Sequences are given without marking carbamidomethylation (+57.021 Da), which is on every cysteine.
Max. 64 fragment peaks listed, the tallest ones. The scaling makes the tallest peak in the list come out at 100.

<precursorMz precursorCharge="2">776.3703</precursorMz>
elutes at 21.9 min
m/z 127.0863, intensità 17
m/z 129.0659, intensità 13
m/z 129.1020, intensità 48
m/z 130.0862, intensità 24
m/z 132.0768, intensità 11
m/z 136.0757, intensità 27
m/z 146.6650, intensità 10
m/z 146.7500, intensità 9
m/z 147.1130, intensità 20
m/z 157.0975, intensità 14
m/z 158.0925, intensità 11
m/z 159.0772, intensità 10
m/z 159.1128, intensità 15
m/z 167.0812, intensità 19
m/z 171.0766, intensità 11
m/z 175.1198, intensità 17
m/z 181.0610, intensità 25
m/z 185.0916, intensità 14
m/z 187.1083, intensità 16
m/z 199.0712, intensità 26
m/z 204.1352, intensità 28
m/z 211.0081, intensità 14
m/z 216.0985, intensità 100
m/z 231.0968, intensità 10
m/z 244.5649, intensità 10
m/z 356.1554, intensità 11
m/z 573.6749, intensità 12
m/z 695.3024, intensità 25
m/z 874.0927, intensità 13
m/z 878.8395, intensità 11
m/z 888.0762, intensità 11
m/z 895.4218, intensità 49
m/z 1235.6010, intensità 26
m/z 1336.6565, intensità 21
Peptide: SQTGPSVTVTCTEGK
Match confidence: 90%
Theoretical neutral mass: 1550.7246 Da; Protein match: Pappalysin-1 (PAPPA, Q13219); Observed mass: 1550.726 Da
Peak assignments:
* 129.1020 = y1-18
* 130.0862 = y1-17
* 147.1130 = y1
* 157.0975 = internal PS-28
* 159.0772 = internal TG
* 167.0812 = internal PS-18
* 185.0916 = internal PS
* 187.1083 = y2-17
* 199.0712 = b2-17
* 204.1352 = y2
* 216.0985 = b2
* 231.0968 = internal TE
* 356.1554 = b4-18
* 695.3024 = y6
* 895.4218 = y8
* 1235.6010 = y12
* 1336.6565 = y13

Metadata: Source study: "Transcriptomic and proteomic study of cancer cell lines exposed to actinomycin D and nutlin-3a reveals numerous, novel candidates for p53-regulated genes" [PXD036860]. Organism: Homo sapiens. The protease used was trypsin. Acquisition details: instrument Q Exactive, fragmentation HCD.